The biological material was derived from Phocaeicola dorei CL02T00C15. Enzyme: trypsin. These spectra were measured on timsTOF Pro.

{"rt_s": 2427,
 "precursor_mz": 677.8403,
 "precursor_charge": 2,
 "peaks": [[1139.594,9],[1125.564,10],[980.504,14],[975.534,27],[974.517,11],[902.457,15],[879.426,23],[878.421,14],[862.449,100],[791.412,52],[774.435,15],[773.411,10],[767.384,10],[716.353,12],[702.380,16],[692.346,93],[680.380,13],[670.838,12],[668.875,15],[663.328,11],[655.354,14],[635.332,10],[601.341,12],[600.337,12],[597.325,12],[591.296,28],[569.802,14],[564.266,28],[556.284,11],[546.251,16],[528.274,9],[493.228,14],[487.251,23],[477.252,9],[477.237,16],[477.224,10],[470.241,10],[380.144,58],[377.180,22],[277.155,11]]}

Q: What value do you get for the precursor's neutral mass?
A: The neutral mass is 1353.666 Da, from (m/z − 1.00728) × 2.

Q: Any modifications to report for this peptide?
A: No, there is none to report.

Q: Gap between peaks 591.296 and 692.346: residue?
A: The spacing of 101.050 matches threonine (T), whose residue mass is 101.048.

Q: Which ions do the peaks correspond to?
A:
  591.30 y5
  692.35 y6
  791.41 y7
  862.45 y8
  975.53 y9
  569.80 y10^2
  380.14 b3
  493.23 b4
  564.27 b5
  663.33 b6
  546.25 b5-H2O
  277.16 internal-YL

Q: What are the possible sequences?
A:
* TDYLAVTSEDLK, confident, 99%